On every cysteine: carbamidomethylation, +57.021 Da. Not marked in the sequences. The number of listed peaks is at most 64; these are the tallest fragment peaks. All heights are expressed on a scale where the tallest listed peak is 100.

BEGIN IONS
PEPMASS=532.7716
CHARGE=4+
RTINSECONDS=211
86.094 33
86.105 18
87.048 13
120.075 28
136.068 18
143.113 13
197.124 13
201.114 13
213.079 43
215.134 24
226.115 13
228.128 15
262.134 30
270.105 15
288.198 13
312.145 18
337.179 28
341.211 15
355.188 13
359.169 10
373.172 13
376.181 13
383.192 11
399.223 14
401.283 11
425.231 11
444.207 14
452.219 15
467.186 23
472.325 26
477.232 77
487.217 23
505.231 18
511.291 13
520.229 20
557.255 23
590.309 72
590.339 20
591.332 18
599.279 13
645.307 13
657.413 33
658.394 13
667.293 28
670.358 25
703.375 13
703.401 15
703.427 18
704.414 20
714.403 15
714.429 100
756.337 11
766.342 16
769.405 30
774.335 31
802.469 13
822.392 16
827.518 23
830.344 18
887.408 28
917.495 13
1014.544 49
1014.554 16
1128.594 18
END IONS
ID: ELFDPN[Deamidated]GILNPDVIITNDK
Confidence: 0.50
Close rivals: ELFDPN[Deamidated]GLLNPDVIITNDK, probability 0.45
Mass alone cannot separate the I and L versions.
Neutral mass: 2127.057 Da
Interpreted peaks (top candidate):
- y3, 376.181
- internal PN[Deamidated]GI, 383.192
- internal N[Deamidated]GIL, 399.223
- internal ITND, 444.207
- y4, 477.232
- b4-H2O, 487.217
- b4, 505.231
- y6, 703.401
- b7, 774.335
- y7, 802.469
- b8, 887.408
- y8, 917.495
- y9, 1014.544
- y10, 1128.594

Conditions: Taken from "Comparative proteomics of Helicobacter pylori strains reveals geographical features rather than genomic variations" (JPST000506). Sample details: organism: Helicobacter pylori. Cleaved with trypsin.